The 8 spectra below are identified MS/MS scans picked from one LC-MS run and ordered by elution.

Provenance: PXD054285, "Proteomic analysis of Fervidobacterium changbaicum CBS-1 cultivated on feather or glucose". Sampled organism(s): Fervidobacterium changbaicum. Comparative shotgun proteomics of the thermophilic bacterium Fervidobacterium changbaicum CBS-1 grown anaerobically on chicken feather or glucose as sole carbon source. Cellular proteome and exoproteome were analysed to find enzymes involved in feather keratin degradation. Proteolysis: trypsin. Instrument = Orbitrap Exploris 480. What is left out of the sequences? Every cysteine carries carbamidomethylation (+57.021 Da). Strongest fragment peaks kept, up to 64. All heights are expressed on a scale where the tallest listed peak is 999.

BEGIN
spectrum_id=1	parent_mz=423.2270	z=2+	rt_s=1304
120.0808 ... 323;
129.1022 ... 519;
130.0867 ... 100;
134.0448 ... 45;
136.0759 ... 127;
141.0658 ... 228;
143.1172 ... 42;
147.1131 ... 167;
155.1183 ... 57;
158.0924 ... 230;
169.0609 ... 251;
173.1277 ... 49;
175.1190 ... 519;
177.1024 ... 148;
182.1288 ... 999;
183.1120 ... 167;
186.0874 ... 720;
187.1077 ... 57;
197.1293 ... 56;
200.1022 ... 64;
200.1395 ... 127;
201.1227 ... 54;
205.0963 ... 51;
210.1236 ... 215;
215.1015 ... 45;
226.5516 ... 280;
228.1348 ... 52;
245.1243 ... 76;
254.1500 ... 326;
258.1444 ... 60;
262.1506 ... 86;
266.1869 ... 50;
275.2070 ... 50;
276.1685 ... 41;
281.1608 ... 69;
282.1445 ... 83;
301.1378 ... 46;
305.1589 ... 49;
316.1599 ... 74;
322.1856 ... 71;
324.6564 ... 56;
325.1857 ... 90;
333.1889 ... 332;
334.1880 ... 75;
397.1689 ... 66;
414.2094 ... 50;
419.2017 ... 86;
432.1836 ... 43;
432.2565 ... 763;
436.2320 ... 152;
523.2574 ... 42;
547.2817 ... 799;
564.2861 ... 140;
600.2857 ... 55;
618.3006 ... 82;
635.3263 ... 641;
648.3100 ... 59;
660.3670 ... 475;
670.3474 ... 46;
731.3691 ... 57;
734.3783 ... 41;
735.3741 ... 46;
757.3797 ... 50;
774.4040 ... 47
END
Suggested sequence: ANLDVASR - 0.99
From protein: Na+/H+ antiporter subunit D (CBS1_07735, A0ABX5QT69) | Residues: 73-80 | Protein's organism: Fervidobacterium changbaicum
Marked peaks:
175.1190  y1
262.1506  y2
333.1889  y3
432.2565  y4
547.2817  y5
660.3670  y6
774.4040  y7
186.0874  b2
245.1243  y2-17
316.1599  y3-17
757.3797  y7-17
169.0609  b2-17
281.1608  b3-18
282.1445  b3-17
397.1689  b4-17
158.0924  a2
187.1077  internal DV-28
200.1395  internal NL-28
215.1015  internal DV
228.1348  internal NL
258.1444  internal VAS

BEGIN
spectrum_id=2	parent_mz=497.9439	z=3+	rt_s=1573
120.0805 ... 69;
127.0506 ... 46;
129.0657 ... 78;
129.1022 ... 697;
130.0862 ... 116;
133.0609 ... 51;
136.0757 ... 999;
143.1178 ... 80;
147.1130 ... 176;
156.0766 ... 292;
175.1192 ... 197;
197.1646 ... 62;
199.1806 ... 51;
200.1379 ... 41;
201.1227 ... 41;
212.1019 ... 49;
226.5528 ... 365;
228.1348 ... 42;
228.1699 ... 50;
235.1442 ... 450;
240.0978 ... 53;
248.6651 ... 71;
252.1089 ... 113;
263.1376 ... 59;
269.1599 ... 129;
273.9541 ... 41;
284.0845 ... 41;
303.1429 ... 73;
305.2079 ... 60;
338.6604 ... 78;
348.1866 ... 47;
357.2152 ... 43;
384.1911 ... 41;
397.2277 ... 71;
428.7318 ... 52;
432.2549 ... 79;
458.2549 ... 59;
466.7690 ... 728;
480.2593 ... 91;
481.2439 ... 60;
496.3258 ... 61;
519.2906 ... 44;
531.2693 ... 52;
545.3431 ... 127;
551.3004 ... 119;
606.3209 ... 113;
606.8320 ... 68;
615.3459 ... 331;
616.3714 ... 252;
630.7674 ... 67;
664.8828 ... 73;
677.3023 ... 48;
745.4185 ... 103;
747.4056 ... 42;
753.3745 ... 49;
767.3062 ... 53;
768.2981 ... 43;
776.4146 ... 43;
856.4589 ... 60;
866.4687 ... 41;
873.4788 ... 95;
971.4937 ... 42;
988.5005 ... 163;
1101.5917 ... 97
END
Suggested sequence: YVKIDQEAIREK - 0.99
From protein: LuxR family transcriptional regulator (CBS1_07530, A0ABX5QSV3) | Residues: 363-374 | Protein's organism: Fervidobacterium changbaicum
Marked peaks:
147.1130  y1
432.2549  y3
545.3431  y4
616.3714  y5
745.4185  y6
873.4788  y7
988.5005  y8
1101.5917  y9
551.3004  y9^2+
615.3459  y10^2+
664.8828  y11^2+
263.1376  b2
747.4056  b6
129.1022  y1-18
130.0862  y1-17
856.4589  y7-17
428.7318  y7-17^2+
971.4937  y8-17
606.8320  y10-17^2+
235.1442  a2
228.1699  internal VK
357.2152  internal KID
136.0757  Y immonium

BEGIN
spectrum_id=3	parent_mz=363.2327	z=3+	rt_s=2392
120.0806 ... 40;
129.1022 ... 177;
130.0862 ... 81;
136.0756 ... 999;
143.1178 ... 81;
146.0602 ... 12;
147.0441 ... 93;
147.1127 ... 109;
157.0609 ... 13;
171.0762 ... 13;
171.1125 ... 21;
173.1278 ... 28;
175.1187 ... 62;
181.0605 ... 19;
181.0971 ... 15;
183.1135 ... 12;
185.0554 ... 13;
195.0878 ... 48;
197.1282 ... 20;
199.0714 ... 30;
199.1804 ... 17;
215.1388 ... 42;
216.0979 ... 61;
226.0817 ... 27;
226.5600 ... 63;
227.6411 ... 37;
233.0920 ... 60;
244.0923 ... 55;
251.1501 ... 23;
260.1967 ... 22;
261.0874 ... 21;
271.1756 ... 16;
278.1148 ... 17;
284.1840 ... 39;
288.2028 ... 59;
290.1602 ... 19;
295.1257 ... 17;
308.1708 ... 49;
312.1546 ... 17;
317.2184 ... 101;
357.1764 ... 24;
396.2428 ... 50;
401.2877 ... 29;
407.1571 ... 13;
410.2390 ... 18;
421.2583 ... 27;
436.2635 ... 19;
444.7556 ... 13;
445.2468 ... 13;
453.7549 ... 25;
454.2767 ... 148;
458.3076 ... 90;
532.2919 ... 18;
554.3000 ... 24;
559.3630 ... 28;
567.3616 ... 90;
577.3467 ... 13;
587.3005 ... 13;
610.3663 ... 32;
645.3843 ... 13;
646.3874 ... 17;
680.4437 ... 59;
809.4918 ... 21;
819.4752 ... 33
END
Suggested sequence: LKSLSTGLIR - 0.90
From protein: Elongation factor P (efp, A0ABX5QPV5) | Residues: 41-50 | Protein's organism: Fervidobacterium changbaicum
Marked peaks:
175.1187  y1
288.2028  y2
401.2877  y3
458.3076  y4
646.3874  y6
271.1756  y2-17
Probably co-isolated: YNELIHGLK/3 at m/z 362.87, with y1 147.1127, y2 260.1967, b2 278.1148, y3 317.2184, b3 407.1571, y4 454.2767, y5 567.3616, y6 680.4437, y7 809.4918

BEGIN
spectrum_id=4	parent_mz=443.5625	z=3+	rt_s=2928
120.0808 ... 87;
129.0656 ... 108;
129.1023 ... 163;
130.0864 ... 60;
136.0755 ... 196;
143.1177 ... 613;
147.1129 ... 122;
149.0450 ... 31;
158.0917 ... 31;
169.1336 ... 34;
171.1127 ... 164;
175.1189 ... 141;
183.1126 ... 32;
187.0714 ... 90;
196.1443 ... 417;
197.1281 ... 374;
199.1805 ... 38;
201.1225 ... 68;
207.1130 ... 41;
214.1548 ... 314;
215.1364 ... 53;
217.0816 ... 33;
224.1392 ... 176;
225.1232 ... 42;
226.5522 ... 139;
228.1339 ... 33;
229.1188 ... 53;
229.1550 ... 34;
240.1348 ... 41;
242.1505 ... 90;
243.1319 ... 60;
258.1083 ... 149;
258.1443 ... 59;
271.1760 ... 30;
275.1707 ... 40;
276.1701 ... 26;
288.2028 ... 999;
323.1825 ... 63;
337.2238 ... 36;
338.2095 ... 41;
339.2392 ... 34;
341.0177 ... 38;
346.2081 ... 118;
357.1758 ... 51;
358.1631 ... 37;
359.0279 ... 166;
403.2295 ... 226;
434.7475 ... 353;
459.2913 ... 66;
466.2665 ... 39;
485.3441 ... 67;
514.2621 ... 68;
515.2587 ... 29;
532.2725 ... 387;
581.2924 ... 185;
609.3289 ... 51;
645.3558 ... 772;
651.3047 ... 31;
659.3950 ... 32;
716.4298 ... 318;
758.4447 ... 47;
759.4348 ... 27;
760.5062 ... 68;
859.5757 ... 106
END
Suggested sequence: KIADEYSEFVK - 0.85; alternatively none of these - 0.15
From protein: Aspartate--tRNA ligase (aspS, A0ABX5QSK6) | Residues: 328-338 | Protein's organism: Fervidobacterium changbaicum
Marked peaks:
147.1129  y1
197.1281  y3^2+
609.3289  y5
129.1023  y1-18
130.0864  y1-17
229.1550  y2-17
120.0808  F immonium
136.0755  Y immonium

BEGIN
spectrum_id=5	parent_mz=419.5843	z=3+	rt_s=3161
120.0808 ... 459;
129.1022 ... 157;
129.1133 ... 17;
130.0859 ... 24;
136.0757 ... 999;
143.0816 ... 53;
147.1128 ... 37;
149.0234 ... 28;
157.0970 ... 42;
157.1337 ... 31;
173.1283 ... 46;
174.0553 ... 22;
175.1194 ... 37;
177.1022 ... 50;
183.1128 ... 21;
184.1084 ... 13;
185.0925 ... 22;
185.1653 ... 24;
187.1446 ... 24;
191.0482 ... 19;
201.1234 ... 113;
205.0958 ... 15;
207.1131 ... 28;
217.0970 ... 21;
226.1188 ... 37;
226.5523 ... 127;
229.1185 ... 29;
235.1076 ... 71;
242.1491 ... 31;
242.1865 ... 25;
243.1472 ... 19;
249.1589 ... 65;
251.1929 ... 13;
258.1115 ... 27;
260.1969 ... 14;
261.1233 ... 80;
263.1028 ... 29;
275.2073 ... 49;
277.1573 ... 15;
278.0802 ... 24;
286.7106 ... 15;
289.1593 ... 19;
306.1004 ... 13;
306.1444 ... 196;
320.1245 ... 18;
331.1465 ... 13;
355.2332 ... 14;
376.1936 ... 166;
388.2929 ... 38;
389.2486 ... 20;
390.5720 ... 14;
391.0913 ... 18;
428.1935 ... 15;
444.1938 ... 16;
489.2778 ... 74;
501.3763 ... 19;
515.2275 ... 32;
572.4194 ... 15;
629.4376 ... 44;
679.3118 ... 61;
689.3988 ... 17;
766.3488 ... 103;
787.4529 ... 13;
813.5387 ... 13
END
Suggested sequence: SPQMALGAIIKK - 0.90
Marked peaks:
147.1128  y1
275.2073  y2
388.2929  y3
501.3763  y4
251.1929  y4^2+
572.4194  y5
286.7106  y5^2+
629.4376  y6
390.5720  y11^3+
185.0925  b2
444.1938  b4
515.2275  b5
129.1022  y1-18
130.0859  y1-17
157.0970  a2

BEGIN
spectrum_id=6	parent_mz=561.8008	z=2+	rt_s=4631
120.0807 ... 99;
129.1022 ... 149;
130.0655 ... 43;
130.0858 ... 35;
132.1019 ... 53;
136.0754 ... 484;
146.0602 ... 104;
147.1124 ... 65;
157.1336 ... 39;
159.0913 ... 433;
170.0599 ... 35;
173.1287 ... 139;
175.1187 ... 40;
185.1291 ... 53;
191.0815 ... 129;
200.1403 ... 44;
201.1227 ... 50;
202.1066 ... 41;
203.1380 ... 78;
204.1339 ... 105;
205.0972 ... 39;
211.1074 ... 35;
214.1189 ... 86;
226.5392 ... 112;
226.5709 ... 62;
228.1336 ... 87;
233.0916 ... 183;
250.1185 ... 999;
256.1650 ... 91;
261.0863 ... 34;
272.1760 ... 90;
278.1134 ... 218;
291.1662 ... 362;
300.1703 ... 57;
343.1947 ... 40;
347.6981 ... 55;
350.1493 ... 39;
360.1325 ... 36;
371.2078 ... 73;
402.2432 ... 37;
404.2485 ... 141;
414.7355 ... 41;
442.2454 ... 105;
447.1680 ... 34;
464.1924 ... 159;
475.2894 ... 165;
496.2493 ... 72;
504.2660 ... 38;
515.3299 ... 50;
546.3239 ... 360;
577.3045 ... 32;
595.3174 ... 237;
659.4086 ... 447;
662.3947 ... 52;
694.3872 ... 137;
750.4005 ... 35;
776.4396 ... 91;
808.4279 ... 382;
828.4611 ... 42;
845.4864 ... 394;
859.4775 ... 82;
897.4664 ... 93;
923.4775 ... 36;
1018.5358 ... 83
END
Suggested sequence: NYWLAAISGK - 0.99
From protein: ABC transporter substrate-binding protein (CBS1_03705, A0ABX5QR62) | Residues: 394-403 | Protein's organism: Fervidobacterium changbaicum
Marked peaks:
147.1124  y1
204.1339  y2
291.1662  y3
404.2485  y4
475.2894  y5
546.3239  y6
659.4086  y7
845.4864  y8
278.1134  b2
464.1924  b3
129.1022  y1-18
130.0858  y1-17
828.4611  y8-17
414.7355  y8-17^2+
261.0863  b2-17
447.1680  b3-17
250.1185  a2
157.1336  internal LA-28
173.1287  internal IS-28
185.1291  internal LA
201.1227  internal IS
256.1650  internal LAA
272.1760  internal WL-28
300.1703  internal WL
343.1947  internal AAIS
350.1493  internal YW
371.2078  internal WLA
442.2454  internal WLAA
136.0754  Y immonium
159.0913  W immonium

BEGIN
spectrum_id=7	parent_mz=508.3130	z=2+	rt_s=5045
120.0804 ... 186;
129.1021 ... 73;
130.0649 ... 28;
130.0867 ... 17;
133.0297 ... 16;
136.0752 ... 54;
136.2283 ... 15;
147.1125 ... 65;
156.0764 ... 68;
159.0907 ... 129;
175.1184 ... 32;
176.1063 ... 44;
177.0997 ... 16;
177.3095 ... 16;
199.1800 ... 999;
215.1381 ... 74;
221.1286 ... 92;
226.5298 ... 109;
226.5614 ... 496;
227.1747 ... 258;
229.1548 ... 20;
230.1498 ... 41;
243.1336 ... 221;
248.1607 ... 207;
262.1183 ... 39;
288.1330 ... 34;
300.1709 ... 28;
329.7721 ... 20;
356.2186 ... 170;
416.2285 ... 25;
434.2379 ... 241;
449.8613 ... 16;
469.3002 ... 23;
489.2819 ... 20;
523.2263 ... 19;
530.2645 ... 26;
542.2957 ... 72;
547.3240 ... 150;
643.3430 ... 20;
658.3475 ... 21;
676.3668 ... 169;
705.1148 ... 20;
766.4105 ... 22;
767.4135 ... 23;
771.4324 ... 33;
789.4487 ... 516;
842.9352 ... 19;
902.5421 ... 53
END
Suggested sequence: LILEIWTK - 0.99
From protein: DNA-directed RNA polymerase subunit alpha (rpoA, A0ABX5QRN4) | Residues: 199-206 | Protein's organism: Fervidobacterium changbaicum
Marked peaks:
147.1125  y1
248.1607  y2
434.2379  y3
547.3240  y4
676.3668  y5
789.4487  y6
902.5421  y7
227.1747  b2
469.3002  b4
129.1021  y1-18
130.0867  y1-17
230.1498  y2-18
416.2285  y3-18
658.3475  y5-18
771.4324  y6-18
199.1800  a2
215.1381  internal LE-28
243.1336  internal LE
288.1330  internal WT
300.1709  internal IW
356.2186  internal ILE
542.2957  internal LEIW
159.0907  W immonium

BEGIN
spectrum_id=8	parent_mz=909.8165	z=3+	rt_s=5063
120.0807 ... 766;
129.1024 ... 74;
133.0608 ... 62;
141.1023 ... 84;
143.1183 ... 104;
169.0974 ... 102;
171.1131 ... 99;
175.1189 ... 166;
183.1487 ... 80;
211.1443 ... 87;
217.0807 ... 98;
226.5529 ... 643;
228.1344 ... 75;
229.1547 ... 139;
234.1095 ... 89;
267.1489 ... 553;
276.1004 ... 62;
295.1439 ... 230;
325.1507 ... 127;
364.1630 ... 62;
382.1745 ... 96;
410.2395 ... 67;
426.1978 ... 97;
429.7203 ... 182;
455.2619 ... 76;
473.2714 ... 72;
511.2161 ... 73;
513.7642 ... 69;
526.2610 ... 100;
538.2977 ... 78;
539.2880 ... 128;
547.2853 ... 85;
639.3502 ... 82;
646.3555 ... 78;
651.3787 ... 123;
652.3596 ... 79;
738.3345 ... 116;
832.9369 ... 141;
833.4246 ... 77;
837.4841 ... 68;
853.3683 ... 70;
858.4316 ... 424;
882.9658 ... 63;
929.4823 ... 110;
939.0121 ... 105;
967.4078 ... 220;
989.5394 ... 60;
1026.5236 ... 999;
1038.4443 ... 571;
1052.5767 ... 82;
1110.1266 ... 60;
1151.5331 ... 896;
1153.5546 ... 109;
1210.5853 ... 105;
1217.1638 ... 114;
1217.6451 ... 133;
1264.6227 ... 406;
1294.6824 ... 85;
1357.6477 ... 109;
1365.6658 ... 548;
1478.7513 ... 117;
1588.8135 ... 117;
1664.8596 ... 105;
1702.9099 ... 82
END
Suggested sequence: FFSEIQVLVGPQKDIPAPDVNTNAK - 0.99
From protein: Glutamate dehydrogenase (CBS1_04315, A0ABX5QRC7) | Residues: 136-160 | Protein's organism: Fervidobacterium changbaicum
Marked peaks:
547.2853  y5
646.3555  y6
858.4316  y8
429.7203  y8^2+
929.4823  y9
1026.5236  y10
513.7642  y10^2+
1664.8596  y16
832.9369  y16^2+
939.0121  y18^2+
1052.5767  y20^2+
1217.1638  y23^2+
295.1439  b2
382.1745  b3
511.2161  b4
1217.6451  b11
129.1024  y1-18
364.1630  b3-18
833.4246  b7-18
267.1489  a2
141.1023  internal PA-28
169.0974  internal PA
183.1487  internal IP-28
211.1443  internal IP
217.0807  internal SE
426.1978  internal PDVN
120.0807  F immonium
Probably co-isolated: GIGNLTIIANDTAFEDR/2 at m/z 910.46, with b2 171.1131, y1 175.1189, b3 228.1344, b5 455.2619, y7 853.3683, y8 967.4078, y9 1038.4443, y10 1151.5331, y11 1264.6227, y12 1365.6658, y13 1478.7513